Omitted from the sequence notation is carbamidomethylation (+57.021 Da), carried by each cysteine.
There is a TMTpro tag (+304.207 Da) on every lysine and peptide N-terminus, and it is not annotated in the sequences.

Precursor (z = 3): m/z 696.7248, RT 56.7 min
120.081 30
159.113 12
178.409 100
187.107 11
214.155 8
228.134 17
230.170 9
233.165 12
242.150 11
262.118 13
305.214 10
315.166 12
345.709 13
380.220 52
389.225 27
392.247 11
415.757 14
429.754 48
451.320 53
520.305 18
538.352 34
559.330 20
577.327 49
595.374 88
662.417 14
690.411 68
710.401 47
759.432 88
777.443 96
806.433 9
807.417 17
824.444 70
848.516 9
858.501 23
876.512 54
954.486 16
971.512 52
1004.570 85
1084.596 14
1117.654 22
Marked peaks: [(451.320, "y1+"), (538.352, "y2+"), (595.374, "y3+"), (710.401, "y4+"), (824.444, "y5+"), (971.512, "y6+"), (1084.596, "y7+"), (392.247, "b1+"), (520.305, "b2+"), (577.327, "b3+"), (690.411, "b4+"), (777.443, "b5+"), (876.512, "b6+"), (1004.570, "b7+"), (1117.654, "b8+"), (806.433, "y5-H2O+"), (807.417, "y5-NH3+"), (954.486, "y6-NH3+"), (759.432, "b5-H2O+"), (858.501, "b6-H2O+"), (662.417, "a4+"), (848.516, "a6+"), (159.113, "int SV-CO"), (187.107, "int SV"), (214.155, "int QL-CO"), (228.134, "int VQ"), (242.150, "int QL"), (262.118, "int FN"), (315.166, "int SVQ"), (120.081, "Imm-F"), (305.214, "tag ion")]
Interpretation: SQGLSVQLFNDGSK
Confidence: almost certain
Other candidates: none found
Precursor mass error: +0.8 ppm
Intensity explained: 78%
Cleavages seen: 13 of 13
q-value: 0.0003
Species: Homo sapiens
Order taken from the database: none

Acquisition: This one is from Homo sapiens. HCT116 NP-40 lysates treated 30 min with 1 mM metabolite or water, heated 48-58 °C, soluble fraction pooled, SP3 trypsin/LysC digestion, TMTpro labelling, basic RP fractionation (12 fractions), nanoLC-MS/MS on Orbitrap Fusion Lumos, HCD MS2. Sample details: strain: HCT116; material: cell lysate; extract: soluble fraction after 48-58 °C heat gradient; multiplexed treatments: water control, O-acetyl-ADP-ribose, ADP-ribose, nicotinamide, NAD, AMP (1 mM each). Enzyme used for proteolysis: trypsin. Mass spectrometer Orbitrap Fusion Lumos, fragmentation HCD.